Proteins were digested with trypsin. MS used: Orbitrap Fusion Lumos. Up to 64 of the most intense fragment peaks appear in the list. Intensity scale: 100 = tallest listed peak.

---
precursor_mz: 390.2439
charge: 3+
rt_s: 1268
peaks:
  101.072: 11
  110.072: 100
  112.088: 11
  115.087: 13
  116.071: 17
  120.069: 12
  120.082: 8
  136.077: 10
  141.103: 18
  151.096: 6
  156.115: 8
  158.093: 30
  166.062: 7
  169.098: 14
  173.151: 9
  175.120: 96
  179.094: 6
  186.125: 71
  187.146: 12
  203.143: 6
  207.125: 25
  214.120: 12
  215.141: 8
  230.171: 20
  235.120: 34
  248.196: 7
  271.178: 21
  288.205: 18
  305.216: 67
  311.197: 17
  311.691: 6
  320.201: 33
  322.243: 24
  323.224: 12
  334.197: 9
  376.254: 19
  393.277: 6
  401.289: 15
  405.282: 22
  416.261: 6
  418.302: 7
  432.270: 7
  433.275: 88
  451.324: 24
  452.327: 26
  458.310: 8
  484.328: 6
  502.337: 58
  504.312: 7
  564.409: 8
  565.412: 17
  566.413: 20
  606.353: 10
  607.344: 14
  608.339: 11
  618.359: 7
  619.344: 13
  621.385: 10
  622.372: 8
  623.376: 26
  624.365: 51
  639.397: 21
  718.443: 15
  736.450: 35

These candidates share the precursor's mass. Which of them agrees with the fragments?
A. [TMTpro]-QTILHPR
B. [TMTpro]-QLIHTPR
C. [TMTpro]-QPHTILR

(C)
Matched b and y ions stand at 3 for A, 3 for B and 9 for C.

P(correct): 99%
Matched peaks:
| m/z | ion |
|---|---|
| 110.072 | imm. H |
| 175.120 | y1 |
| 433.275 | b1 |
| 305.216 | intact tag |
| 502.337 | y4 |
| 736.450 | y6 |
| 235.120 | PH internal |
| 320.201 | y5^2 |
| 158.093 | y1-NH3 |
| 207.125 | PH-CO internal |
| 405.282 | a1 |
| 271.178 | y2-NH3 |
| 639.397 | y5 |
| 288.205 | y2 |
| 311.197 | y5-H2O^2 |
| 718.443 | y6-H2O |
| 401.289 | y3 |
| 187.146 | TI-CO internal |
| 101.072 | imm. Q |
| 112.088 | imm. R-NH3 |
| 621.385 | y5-H2O |
| 334.197 | b3^2 |
| 215.141 | TI internal |
| 622.372 | y5-NH3 |
| 484.328 | y4-H2O |
| 311.691 | y5-NH3^2 |